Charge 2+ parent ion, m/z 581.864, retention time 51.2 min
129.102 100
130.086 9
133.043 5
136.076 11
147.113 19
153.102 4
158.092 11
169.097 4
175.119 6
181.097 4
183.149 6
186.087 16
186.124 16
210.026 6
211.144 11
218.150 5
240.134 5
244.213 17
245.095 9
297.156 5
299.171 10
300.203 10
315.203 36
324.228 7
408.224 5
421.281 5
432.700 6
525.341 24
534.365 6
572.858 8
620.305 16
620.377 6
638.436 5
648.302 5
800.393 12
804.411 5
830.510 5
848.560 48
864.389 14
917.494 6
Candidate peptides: {"EGKPLLPLPAK": "99%"}
Modified residues: none
Molecular formula: C55H95N13O14
Cleavages seen: 5 of 10
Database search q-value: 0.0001
Residues whose order the peaks leave open: E1-K3, P4-L6, P7-L8
Fragment ions: y1-H2O (129.102), y1-NH3 (130.086), y1 (147.113), y2 (218.150), b3-H2O (297.156), y3 (315.203), int PLL (324.228), int PLLP (421.281), y5 (525.341), int PLLPL (534.365), p-H2O^2 (572.858), b6-H2O (620.377), b8-H2O (830.510), y8 (848.560)
Another precursor seems to contribute: NAIPM[Oxidation]PDFGGK/2 at m/z 581.78, with b2 (186.087), b3 (299.171), y4 (408.224), y6 (620.305), y8 (864.389)

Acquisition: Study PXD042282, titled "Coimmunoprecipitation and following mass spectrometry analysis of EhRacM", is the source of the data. Sample source (organism): Entamoeba histolytica HM-1:IMSS. Recorded for this sample: strain: HM-1:IMSS; material: trophozoites; genotype: empty vector (pEhEx-HA mock); treatment: DSP crosslinking; medium: BIS medium; extract: anti-HA co-immunoprecipitation eluate. The peptides come from proteins digested with trypsin. Instrument used: Orbitrap Fusion Lumos.